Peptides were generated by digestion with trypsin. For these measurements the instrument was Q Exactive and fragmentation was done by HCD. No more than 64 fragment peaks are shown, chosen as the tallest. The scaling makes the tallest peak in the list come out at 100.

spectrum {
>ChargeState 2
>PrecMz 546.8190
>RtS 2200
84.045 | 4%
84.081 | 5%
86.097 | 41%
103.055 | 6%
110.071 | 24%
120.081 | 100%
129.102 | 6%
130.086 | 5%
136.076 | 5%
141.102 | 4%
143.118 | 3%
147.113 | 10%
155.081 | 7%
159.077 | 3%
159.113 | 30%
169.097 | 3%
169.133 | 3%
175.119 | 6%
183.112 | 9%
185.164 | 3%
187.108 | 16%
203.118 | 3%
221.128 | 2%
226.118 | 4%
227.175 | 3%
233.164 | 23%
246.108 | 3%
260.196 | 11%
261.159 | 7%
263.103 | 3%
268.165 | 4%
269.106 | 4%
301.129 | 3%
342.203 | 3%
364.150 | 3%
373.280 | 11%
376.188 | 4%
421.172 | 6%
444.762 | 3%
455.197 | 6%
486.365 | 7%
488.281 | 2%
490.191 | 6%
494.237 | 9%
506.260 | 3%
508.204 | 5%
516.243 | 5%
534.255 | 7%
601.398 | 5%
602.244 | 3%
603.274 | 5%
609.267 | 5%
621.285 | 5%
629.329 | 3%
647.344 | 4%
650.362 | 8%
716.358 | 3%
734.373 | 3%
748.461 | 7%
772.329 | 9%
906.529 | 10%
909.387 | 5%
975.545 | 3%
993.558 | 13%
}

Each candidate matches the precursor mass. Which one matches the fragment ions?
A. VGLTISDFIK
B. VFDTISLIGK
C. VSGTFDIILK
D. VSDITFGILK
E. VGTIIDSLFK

Result: C, VSGTFDIILK.

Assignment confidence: very strong
Assigned peaks:
84.081  Imm-K-NH3
86.097  Imm-L/I
120.081  Imm-F
129.102  y1-H2O
130.086  y1-NH3
147.113  y1
159.077  int(GT)
159.113  a2
169.097  b2-H2O
187.108  b2
226.118  b3-H2O
227.175  int(II)
246.108  int(SGT)
260.196  y2
263.103  int(FD)
342.203  int(DII)
364.150  int(TFD)
373.280  y3
376.188  int(FDI)
421.172  int(GTFD)
444.762  y8-H2O²⁺
486.365  y4
488.281  y9-H2O²⁺
601.398  y5
748.461  y6
906.529  y8
975.545  y9-H2O
993.558  y9